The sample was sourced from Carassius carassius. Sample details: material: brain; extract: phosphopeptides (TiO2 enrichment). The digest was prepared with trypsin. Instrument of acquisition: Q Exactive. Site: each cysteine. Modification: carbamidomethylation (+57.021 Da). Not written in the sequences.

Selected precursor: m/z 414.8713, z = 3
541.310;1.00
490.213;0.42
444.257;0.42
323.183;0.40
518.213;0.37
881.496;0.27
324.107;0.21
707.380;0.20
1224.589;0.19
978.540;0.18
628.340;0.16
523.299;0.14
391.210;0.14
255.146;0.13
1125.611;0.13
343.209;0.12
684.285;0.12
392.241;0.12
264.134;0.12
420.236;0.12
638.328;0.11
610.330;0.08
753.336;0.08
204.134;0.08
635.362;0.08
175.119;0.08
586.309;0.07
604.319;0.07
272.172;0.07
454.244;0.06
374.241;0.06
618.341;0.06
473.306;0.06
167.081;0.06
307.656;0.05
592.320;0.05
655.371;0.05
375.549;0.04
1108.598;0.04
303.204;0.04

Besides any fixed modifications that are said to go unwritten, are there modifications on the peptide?
Yes, report phosphorylation on S2.

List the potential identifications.
RS[Phospho]PPPSPTAPR
Confidence: almost certain, 99%

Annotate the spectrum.
175.119: y1; 272.172: y2; 343.209: y3; 444.257: y4; 541.310: y5; 628.340: y6; 324.107: b2; 518.213: b4; 255.146: y2-NH3; 523.299: y5-H2O; 610.330: y6-H2O; 707.380: y7-H2O; 323.183: b3-H3PO4; 420.236: b4-H3PO4; 604.319: b6-H3PO4; 684.285: b6-H2O